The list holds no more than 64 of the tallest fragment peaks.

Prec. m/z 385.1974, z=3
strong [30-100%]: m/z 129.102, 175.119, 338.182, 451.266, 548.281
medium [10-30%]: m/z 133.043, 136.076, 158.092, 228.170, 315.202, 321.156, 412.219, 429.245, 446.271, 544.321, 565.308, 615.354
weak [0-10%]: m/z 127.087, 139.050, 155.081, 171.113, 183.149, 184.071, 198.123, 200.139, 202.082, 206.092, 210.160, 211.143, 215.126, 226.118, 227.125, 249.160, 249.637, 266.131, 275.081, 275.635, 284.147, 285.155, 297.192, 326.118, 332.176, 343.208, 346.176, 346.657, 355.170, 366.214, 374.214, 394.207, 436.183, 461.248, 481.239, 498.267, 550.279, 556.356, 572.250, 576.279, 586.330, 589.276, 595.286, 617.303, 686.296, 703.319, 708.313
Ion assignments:
ion	m/z
imm(C(cam))	133.043
imm(Y)	136.076
y1-NH3	158.092
y1	175.119
internal-SN-H2O	184.071
internal-SN	202.082
b2-H2O	210.160
b2-NH3	211.143
b4(2+)	215.126
b2	228.170
internal-NC[Carbamidomethyl]	275.081
b3-H2O	297.192
b3	315.202
y2-NH3	321.156
y2	338.182
b4-NH3	412.219
b4	429.245
y3	451.266
y4-NH3	548.281
y4	565.308
b5-NH3	572.250
b5	589.276
b6-NH3	686.296
b6	703.319
y5-NH3	708.313
Plausible peptides:
1) KVSNC[Carbamidomethyl]NLYR, 99%
Chemical formula: C48H80N16O15S
Bond coverage: 7 of 8
From protein: Endoribonuclease Dicer (Dicer1, Q8R418)
Protein's organism: Mus musculus
Precursor neutral mass: 1152.570 Da
Stretches of unproven order: K1-V2

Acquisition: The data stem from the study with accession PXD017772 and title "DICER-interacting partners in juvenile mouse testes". Source species: Mus musculus. Conditions of this sample: material: testis lysate; time: 17-18 days postpartum; treatment: anti-DICER immunoprecipitation; extract: immunoprecipitate, on-bead trypsin digest. Digestion protease: trypsin. Mass spectrometer Q Exactive HF-X, fragmentation HCD.